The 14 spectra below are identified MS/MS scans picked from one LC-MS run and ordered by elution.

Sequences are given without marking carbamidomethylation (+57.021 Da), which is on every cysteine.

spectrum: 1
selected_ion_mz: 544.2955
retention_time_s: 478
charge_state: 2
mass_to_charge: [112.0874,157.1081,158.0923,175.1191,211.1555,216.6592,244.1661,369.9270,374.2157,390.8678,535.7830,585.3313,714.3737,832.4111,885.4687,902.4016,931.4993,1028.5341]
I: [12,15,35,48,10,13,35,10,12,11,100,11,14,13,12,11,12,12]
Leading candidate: RVVTEEQAR, probability 0.99
Chemical formula: C44H78N16O16; Error: -1.6 ppm; Matched intensity: 70%; Cleavages seen: 5 of 8
Assigned peaks: 112.0874 = imm(R-NH3); 157.1081 = y1-H2O; 158.0923 = y1-NH3; 175.1191 = y1; 374.2157 = y3; 535.7830 = precursor-NH3^2; 585.3313 = b5; 714.3737 = b6; 832.4111 = y7; 931.4993 = y8

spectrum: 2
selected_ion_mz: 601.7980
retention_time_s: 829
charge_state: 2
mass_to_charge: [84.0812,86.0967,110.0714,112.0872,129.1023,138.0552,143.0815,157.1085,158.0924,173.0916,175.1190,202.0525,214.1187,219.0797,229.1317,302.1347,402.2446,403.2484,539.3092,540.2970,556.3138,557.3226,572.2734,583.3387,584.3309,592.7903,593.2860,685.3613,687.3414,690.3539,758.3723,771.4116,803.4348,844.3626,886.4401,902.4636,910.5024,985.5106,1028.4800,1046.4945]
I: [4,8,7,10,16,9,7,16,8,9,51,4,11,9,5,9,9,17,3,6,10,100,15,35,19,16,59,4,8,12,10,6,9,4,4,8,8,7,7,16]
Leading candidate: RPACGACALAR, probability 0.90
Chemical formula: C47H83N19O14S2; Error: +0.5 ppm; Matched intensity: 35%; Cleavages seen: 3 of 10
Assigned peaks: 86.0967 = imm(L/I); 112.0872 = imm(R-NH3); 157.1085 = y1-H2O; 158.0924 = y1-NH3; 175.1190 = y1; 229.1317 = y2-NH3; 592.7903 = precursor-H2O^2; 593.2860 = precursor-NH3^2; 844.3626 = b8; 1028.4800 = b10; 1046.4945 = y10

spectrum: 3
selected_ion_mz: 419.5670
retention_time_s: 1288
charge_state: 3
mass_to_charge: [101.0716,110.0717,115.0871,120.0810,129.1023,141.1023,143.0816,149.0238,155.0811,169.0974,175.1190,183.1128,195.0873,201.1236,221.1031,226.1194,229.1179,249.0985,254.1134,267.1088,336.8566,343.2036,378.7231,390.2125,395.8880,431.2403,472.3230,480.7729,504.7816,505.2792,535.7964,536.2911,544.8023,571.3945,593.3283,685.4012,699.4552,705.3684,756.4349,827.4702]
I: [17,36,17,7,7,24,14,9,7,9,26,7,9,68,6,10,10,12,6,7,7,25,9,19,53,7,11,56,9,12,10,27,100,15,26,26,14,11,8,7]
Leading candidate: APQVRPNATFR, probability 0.99
Chemical formula: C55H89N19O15; Error: +0.5 ppm; Matched intensity: 51%; Cleavages seen: 6 of 10
Assigned peaks: 101.0716 = imm(Q); 120.0810 = imm(F); 141.1023 = a2; 169.0974 = b2; 175.1190 = y1; 226.1194 = PQ internal; 395.8880 = y10^3; 431.2403 = y7^2; 480.7729 = y8^2; 535.7964 = y9-H2O^2; 536.2911 = y9-NH3^2; 544.8023 = y9^2; 593.3283 = y10^2; 705.3684 = y6

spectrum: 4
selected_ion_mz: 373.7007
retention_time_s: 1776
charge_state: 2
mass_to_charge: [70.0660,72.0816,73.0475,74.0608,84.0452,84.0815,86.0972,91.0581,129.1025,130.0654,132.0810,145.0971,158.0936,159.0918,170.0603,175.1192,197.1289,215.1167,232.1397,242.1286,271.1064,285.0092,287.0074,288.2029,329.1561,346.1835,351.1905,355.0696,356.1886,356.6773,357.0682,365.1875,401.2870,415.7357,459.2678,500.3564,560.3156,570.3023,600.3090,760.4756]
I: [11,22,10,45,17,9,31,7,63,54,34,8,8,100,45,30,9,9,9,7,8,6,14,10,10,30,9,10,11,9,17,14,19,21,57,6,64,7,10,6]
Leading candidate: MGVVGAGR, probability 0.90
Chemical formula: C30H55N11O9S; Error: -4.9 ppm; Matched intensity: 17%; Cleavages seen: 3 of 7
Assigned peaks: 72.0816 = imm(V); 158.0936 = y1-NH3; 175.1192 = y1; 215.1167 = y2-NH3; 232.1397 = y2; 365.1875 = precursor-NH3^2; 459.2678 = y5

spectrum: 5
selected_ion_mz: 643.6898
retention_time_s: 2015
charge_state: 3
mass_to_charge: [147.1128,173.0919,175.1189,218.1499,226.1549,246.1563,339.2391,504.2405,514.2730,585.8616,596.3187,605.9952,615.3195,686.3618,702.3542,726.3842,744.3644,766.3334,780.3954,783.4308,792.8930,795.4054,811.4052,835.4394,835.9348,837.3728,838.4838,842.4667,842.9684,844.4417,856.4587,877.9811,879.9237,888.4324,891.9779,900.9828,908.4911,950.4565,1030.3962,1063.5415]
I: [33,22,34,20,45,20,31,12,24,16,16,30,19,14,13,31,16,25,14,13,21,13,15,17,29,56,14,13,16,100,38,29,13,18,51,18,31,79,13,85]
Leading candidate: IKVERPDAEAARDIFAK, probability 0.90
Chemical formula: C85H141N25O26; Error: -0.2 ppm; Matched intensity: 35%; Cleavages seen: 6 of 16
Assigned peaks: 147.1128 = y1; 218.1499 = y2; 605.9952 = y16^3; 726.3842 = b13^2; 835.4394 = y15-H2O^2; 835.9348 = y15-NH3^2; 838.4838 = b7; 844.4417 = y15^2; 856.4587 = b15^2; 891.9779 = b16^2; 908.4911 = y16^2

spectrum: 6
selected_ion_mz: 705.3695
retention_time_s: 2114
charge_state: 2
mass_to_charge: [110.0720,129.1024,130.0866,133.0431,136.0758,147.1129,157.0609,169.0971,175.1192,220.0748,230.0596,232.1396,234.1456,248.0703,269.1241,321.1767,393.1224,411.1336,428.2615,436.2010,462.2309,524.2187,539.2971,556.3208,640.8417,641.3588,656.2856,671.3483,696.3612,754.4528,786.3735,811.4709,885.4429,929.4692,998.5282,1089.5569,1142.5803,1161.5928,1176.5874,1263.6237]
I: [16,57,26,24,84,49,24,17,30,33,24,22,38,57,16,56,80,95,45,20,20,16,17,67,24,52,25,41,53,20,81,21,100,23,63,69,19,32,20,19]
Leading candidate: ERILEIGYDSSK, probability 0.99
Chemical formula: C61H100N16O22; Error: +3.3 ppm; Matched intensity: 41%; Cleavages seen: 8 of 11
Assigned peaks: 129.1024 = y1-H2O; 130.0866 = y1-NH3; 136.0758 = imm(Y); 147.1129 = y1; 234.1456 = y2; 269.1241 = b2-NH3; 321.1767 = y3; 436.2010 = y4; 640.8417 = y11^2; 641.3588 = b5; 656.2856 = y6; 696.3612 = precursor-H2O^2; 754.4528 = b6; 811.4709 = b7; 1089.5569 = b9; 1176.5874 = b10; 1263.6237 = b11
Likely also present: CSYLVDDQPVGR/2 at m/z 704.83, with 175.1192 = y1; 232.1396 = y2; 248.0703 = b2; 411.1336 = b3; 428.2615 = y4; 524.2187 = b4; 556.3208 = y5; 671.3483 = y6; 786.3735 = y7; 885.4429 = y8; 998.5282 = y9; 1161.5928 = y10

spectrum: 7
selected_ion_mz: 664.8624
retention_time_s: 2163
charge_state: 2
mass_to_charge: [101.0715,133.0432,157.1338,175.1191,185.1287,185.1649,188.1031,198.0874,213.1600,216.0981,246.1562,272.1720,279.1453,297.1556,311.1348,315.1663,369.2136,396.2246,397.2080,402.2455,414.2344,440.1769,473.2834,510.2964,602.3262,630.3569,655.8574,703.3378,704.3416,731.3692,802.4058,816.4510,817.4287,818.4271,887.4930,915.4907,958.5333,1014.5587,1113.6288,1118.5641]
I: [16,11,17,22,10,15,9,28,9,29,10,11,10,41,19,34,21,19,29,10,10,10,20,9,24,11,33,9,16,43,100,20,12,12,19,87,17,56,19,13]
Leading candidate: QSVVLAEEAGVAR, probability 0.99
Chemical formula: C56H97N17O20; Error: +0.5 ppm; Matched intensity: 77%; Cleavages seen: 10 of 12
Assigned peaks: 101.0715 = a1; 157.1338 = LA-CO internal; 175.1191 = y1; 185.1287 = LA internal; 185.1649 = VL-CO internal; 188.1031 = a2; 198.0874 = b2-H2O; 213.1600 = VL internal; 216.0981 = b2; 246.1562 = y2; 297.1556 = b3-H2O; 315.1663 = b3; 396.2246 = b4-H2O; 397.2080 = b4-NH3; 402.2455 = y4; 414.2344 = b4; 473.2834 = y5; 510.2964 = b5-NH3; 602.3262 = y6; 655.8574 = precursor-H2O^2; 731.3692 = y7; 802.4058 = y8; 915.4907 = y9; 1014.5587 = y10; 1113.6288 = y11

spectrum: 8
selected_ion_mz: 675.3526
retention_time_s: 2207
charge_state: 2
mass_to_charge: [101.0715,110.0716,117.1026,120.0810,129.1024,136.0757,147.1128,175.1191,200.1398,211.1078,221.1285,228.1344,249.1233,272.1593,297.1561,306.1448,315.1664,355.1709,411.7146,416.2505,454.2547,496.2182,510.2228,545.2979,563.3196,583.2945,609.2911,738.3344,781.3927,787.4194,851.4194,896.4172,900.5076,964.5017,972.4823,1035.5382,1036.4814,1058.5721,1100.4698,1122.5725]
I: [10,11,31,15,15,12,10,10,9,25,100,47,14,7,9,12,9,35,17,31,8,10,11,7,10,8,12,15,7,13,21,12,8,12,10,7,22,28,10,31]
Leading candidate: VQSALLEVM(+15.99)SEK, probability 0.99
Chemical formula: C57H100N14O21S; Error: -0.1 ppm; Matched intensity: 43%; Cleavages seen: 8 of 11
Assigned peaks: 101.0715 = imm(Q); 129.1024 = y1-H2O; 147.1128 = y1; 200.1398 = a2; 211.1078 = b2-NH3; 228.1344 = b2; 272.1593 = SAL internal; 297.1561 = b3-H2O; 315.1664 = b3; 510.2228 = y4; 609.2911 = y5; 738.3344 = y6; 787.4194 = y7-CH4SO; 851.4194 = y7; 900.5076 = y8-CH4SO; 964.5017 = y8; 1035.5382 = y9; 1058.5721 = y10-CH4SO; 1122.5725 = y10
Likely also present: TFGM(+15.99)DAM(+15.99)FPTAK/2 at m/z 674.80, with 249.1233 = b2; 306.1448 = b3; 416.2505 = y4; 563.3196 = y5; 781.3927 = y7; 896.4172 = y8; 1100.4698 = y10

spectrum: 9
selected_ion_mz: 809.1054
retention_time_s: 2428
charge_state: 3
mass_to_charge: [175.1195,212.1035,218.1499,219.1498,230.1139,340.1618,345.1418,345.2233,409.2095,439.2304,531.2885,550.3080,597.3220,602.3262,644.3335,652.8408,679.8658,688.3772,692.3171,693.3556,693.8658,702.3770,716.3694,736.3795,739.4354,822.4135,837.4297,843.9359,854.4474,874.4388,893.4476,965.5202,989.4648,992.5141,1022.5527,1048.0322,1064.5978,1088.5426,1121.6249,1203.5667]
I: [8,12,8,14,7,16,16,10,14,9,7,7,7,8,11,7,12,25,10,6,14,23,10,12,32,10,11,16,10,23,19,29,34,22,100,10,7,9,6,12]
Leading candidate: FVFRGETKPNQVPDAPPVDLAK, probability 0.90
Chemical formula: C111H173N29O32; Error: +5.9 ppm; Matched intensity: 57%; Cleavages seen: 9 of 21
Assigned peaks: 212.1035 = PN internal; 218.1499 = y2; 219.1498 = a2; 340.1618 = PNQ internal; 409.2095 = PPVD internal; 439.2304 = PNQV internal; 550.3080 = b4; 644.3335 = b11-NH3^2; 652.8408 = b11^2; 693.8658 = b12-NH3^2; 702.3770 = b12^2; 736.3795 = b6; 739.4354 = y7; 837.4297 = b7; 843.9359 = b15^2; 965.5202 = b8; 1022.5527 = y10; 1048.0322 = b19^2; 1121.6249 = y11
Likely also present: SLQHAGIDAVTQDVDGTNAADVAR/3 at m/z 808.73, with 175.1195 = y1; 345.2233 = y3; 531.2885 = y5; 602.3262 = y6; 716.3694 = y7; 822.4135 = b8; 874.4388 = y9; 893.4476 = b9; 989.4648 = y10; 992.5141 = b10; 1203.5667 = y12

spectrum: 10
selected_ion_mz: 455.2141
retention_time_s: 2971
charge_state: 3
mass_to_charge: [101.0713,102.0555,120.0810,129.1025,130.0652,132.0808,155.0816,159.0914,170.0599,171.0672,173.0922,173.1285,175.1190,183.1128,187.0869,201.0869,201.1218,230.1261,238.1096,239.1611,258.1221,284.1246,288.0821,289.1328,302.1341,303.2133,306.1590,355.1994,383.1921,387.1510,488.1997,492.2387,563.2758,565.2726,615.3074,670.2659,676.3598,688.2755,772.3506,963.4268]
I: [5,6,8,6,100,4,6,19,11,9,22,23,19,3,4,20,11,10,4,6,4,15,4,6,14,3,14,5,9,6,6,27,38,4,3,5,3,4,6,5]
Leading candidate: AETVGDDIAWMR, probability 0.99
Chemical formula: C58H90N16O20S; Error: -2.4 ppm; Matched intensity: 59%; Cleavages seen: 8 of 11
Assigned peaks: 102.0555 = imm(E); 159.0914 = imm(W); 173.0922 = a2; 173.1285 = TV-CO internal; 175.1190 = y1; 183.1128 = TV-H2O internal; 201.0869 = b2; 201.1218 = TV internal; 238.1096 = y3-NH3^2; 258.1221 = AW internal; 284.1246 = b3-H2O; 288.0821 = GDD internal; 289.1328 = y2-NH3; 302.1341 = b3; 306.1590 = y2; 383.1921 = b4-H2O; 387.1510 = VGDD internal; 492.2387 = y3; 563.2758 = y4; 670.2659 = b7-H2O; 676.3598 = y5; 688.2755 = b7; 963.4268 = y8

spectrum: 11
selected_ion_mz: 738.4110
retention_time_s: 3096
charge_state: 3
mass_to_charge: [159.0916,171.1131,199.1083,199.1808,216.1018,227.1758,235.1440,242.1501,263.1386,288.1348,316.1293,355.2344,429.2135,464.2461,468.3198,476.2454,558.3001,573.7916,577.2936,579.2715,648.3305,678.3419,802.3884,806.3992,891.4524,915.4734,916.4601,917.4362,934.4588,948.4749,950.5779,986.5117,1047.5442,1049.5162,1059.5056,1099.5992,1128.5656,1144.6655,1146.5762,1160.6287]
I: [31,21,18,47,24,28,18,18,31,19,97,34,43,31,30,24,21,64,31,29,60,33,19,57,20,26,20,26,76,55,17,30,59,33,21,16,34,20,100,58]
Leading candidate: LIAGLIATGASVPTGGSVATGGGSAK, probability 0.90
Chemical formula: C95H165N27O33; Error: +2.2 ppm; Matched intensity: 43%; Cleavages seen: 10 of 25
Assigned peaks: 171.1131 = GL internal; 199.1083 = PT internal; 199.1808 = a2; 227.1758 = b2; 242.1501 = IAG internal; 355.2344 = b4; 468.3198 = b5; 476.2454 = y6; 573.7916 = y14^2; 577.2936 = y7; 648.3305 = y8; 891.4524 = y11; 948.4749 = y12; 1049.5162 = y13; 1128.5656 = y14-H2O; 1146.5762 = y14
Likely also present: WELLQQVDTSTR/2 at m/z 738.38, with 316.1293 = b2; 429.2135 = b3; 464.2461 = y4; 579.2715 = y5; 678.3419 = y6; 806.3992 = y7; 934.4588 = y8; 1047.5442 = y9; 1160.6287 = y10

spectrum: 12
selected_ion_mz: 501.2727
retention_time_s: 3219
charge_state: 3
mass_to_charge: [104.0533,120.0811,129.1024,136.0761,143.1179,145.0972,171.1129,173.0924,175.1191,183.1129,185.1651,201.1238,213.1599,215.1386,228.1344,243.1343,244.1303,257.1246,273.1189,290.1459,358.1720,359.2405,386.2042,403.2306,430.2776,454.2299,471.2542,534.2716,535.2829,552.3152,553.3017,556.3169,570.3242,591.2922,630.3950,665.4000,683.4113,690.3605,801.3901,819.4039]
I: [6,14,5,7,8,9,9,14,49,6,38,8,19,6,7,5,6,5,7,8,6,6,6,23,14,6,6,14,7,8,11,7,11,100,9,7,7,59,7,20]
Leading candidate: VLTAANLEVGMLDR, probability 0.99
Chemical formula: C64H112N18O21S; Error: -0.5 ppm; Matched intensity: 81%; Cleavages seen: 9 of 13
Assigned peaks: 104.0533 = imm(M); 145.0972 = TA-CO internal; 173.0924 = TA internal; 175.1191 = y1; 185.1651 = a2; 213.1599 = b2; 215.1386 = LT internal; 228.1344 = NL internal; 243.1343 = LE internal; 244.1303 = TAA internal; 257.1246 = AAN internal; 273.1189 = y2-NH3; 290.1459 = y2; 358.1720 = TAAN internal; 386.2042 = y3-NH3; 403.2306 = y3; 534.2716 = y4; 552.3152 = b6-H2O; 553.3017 = b6-NH3; 570.3242 = b6; 591.2922 = y5; 665.4000 = b7-H2O; 683.4113 = b7; 690.3605 = y6; 801.3901 = y7-H2O; 819.4039 = y7

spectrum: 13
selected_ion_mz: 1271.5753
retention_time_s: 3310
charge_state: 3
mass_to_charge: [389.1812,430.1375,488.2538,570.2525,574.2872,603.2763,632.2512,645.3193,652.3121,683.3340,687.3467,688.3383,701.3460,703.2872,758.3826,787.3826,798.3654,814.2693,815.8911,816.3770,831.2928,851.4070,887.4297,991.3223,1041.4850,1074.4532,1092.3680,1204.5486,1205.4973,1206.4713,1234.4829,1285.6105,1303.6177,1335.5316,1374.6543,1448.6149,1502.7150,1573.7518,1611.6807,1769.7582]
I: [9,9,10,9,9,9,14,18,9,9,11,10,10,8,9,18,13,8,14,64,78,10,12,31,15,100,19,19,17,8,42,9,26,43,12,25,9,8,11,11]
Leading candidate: IASGDGSLDPQYVAQAGAAAAEGTYLTCPCGDANTDPK, probability 0.90
Chemical formula: C159H246N44O61S2; Error: +2.6 ppm; Matched intensity: 65%; Cleavages seen: 16 of 37
Assigned peaks: 389.1812 = PQY internal; 430.1375 = PCGD internal; 488.2538 = PQYV internal; 570.2525 = b7-H2O; 574.2872 = y5; 645.3193 = y6; 683.3340 = b8-H2O; 687.3467 = PQYVAQ internal; 701.3460 = b8; 798.3654 = b9-H2O; 816.3770 = b9; 1041.4850 = b11; 1074.4532 = y10; 1204.5486 = b12; 1234.4829 = y11; 1285.6105 = b13-H2O; 1303.6177 = b13; 1335.5316 = y12; 1374.6543 = b14; 1448.6149 = y13; 1502.7150 = b15; 1573.7518 = b16; 1611.6807 = y14; 1769.7582 = y16

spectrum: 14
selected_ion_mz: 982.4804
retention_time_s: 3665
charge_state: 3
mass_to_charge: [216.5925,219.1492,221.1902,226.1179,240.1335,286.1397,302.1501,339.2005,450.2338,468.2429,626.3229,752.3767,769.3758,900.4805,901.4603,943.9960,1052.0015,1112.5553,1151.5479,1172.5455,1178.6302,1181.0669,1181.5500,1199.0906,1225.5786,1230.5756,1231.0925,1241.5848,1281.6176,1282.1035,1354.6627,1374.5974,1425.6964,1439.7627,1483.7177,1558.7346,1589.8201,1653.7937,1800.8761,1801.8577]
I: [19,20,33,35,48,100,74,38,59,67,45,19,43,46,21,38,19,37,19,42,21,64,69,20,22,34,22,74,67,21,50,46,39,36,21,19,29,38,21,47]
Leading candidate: EGVVTVEESNTFGLELELTEGM(+15.99)RFDK, probability 0.90
Chemical formula: C127H201N31O47S; Error: +6.2 ppm; Matched intensity: 40%; Cleavages seen: 11 of 25
Assigned peaks: 286.1397 = b3; 468.2429 = b5-H2O; 769.3758 = y6; 1052.0015 = y18^2; 1112.5553 = y9; 1172.5455 = y20-NH3^2; 1181.0669 = y20^2; 1230.5756 = y21^2; 1241.5848 = y10; 1354.6627 = y11; 1483.7177 = y12; 1589.8201 = y14-CH4SO; 1653.7937 = y14; 1800.8761 = y15

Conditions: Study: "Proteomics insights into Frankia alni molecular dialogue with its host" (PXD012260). The sample was prepared from Frankia alni ACN14a. Proteins briefly run into SDS-PAGE, excised as a single band, trypsin-digested; peptides analysed by nanoLC-MS/MS on a Q Exactive HF. The protease here was trypsin.